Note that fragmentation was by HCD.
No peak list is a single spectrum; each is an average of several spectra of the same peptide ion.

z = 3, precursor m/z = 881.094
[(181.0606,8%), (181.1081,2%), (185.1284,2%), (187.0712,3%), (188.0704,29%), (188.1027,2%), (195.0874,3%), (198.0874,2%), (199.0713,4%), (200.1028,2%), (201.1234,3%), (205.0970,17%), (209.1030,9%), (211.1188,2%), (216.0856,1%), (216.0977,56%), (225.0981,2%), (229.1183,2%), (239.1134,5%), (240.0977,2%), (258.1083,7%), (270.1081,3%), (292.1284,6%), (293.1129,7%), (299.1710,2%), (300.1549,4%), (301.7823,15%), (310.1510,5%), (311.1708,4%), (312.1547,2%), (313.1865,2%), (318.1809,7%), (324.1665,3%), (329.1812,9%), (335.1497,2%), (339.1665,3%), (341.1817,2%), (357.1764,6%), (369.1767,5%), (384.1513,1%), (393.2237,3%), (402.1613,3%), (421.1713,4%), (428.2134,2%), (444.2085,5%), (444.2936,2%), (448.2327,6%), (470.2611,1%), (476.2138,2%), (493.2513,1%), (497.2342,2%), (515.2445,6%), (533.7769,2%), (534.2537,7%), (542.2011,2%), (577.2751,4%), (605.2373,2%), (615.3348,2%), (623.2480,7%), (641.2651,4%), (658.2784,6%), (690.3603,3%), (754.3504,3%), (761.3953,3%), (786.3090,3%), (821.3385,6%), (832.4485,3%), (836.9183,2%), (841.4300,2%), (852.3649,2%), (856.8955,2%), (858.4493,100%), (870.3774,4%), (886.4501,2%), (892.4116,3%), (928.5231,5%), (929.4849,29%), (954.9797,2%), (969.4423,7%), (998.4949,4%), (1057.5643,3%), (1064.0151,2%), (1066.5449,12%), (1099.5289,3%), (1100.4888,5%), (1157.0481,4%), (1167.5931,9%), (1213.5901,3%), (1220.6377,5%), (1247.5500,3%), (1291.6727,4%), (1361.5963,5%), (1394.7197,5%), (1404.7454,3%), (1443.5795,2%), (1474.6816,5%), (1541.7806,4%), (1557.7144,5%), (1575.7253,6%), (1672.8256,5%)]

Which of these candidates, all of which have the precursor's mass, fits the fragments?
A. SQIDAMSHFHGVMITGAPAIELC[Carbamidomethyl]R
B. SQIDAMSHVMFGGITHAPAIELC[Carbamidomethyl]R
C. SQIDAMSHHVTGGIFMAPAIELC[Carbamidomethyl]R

Which one? B, SQIDAMSHVMFGGITHAPAIELC[Carbamidomethyl]R.

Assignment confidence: 99%
What each peak is:
858.4493 → y(7)
216.0977 → b(2)
929.4849 → y(8)
205.0970 → internal FG
1066.5449 → y(9)
209.1030 → internal HA
329.1812 → b(3)
1167.5931 → y(10)
969.4423 → b(9)
448.2327 → y(3)
1575.7253 → b(15)
515.2445 → b(5)
357.1764 → internal QID
239.1134 → internal TH
1557.7144 → b(15)-H2O
1100.4888 → b(10)
1672.8256 → y(15)
1474.6816 → b(14)
310.1510 → internal THA
444.2085 → b(4)
1361.5963 → b(13)
1394.7197 → y(13)
1157.0481 → y(21)(2+)
577.2751 → y(4)
311.1708 → b(3)-H2O
870.3774 → b(8)
1541.7806 → y(14)
199.0713 → b(2)-NH3
998.4949 → y(18)(2+)
300.1549 → internal IDA
1247.5500 → b(11)
761.3953 → y(6)
1099.5289 → y(20)(2+)
892.4116 → b(17)(2+)
1213.5901 → y(22)(2+)
690.3603 → y(5)
201.1234 → internal ID-CO
187.0712 → internal DA
324.1665 → internal SHV
181.1081 → internal HA-CO
428.2134 → internal QIDA
185.1284 → internal AI
856.8955 → b(16)(2+)
836.9183 → y(15)(2+)
229.1183 → internal ID
954.9797 → y(17)(2+)
852.3649 → b(8)-H2O
211.1188 → internal TH-CO
1064.0151 → y(19)(2+)
225.0981 → internal SH
886.4501 → y(16)(2+)
497.2342 → b(5)-H2O
335.1497 → y(2)
533.7769 → y(9)(2+)
188.1027 → a(2)
312.1547 → b(3)-NH3
841.4300 → y(7)-NH3
198.0874 → b(2)-H2O